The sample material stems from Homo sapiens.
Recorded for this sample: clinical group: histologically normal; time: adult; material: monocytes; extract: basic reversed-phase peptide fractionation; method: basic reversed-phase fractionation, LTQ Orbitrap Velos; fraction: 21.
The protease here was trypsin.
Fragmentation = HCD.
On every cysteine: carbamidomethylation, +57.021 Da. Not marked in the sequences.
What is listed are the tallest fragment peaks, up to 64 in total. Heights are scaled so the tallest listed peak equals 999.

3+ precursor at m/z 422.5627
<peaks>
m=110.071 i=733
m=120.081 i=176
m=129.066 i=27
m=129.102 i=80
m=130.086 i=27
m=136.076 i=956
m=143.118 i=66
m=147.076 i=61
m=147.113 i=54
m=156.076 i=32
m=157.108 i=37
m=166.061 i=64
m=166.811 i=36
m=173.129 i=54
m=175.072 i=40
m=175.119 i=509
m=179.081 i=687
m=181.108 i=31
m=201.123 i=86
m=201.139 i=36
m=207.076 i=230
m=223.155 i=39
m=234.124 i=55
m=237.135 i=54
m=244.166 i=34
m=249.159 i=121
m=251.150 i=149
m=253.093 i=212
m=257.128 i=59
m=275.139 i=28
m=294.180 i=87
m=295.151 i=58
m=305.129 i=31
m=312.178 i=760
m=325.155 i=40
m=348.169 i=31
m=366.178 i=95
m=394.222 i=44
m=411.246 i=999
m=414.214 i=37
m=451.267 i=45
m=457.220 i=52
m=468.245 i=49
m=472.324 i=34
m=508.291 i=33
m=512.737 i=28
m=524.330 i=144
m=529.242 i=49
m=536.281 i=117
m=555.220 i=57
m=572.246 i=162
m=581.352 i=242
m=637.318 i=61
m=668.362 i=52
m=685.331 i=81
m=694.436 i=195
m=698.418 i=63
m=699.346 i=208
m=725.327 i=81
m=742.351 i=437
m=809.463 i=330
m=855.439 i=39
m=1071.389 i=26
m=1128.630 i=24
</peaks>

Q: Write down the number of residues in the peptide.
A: A total of 10 residues.

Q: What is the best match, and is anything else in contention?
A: [Carbamyl]-YLHDLGIVHR
Assignment confidence: very strong
Other candidates: nothing close

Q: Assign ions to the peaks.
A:
- 411.246: y3
- 136.076: immonium Y
- 312.178: y2
- 110.071: immonium H
- 179.081: a1
- 175.119: y1
- 742.351: b6
- 809.463: y7
- 581.352: y5
- 207.076: b1
- 253.093: HD internal
- 694.436: y6
- 572.246: b4
- 251.150: LH internal
- 524.330: y4
- 366.178: LHD internal
- 685.331: b5
- 295.151: y2-NH3
- 237.135: VH internal
- 457.220: b3
- 394.222: y3-NH3
- 223.155: LH-CO internal
- 855.439: b7
- 157.108: y1-H2O

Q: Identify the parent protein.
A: Calcium/calmodulin-dependent protein kinase type 1 (CAMK1, Q14012), residues 131 to 140.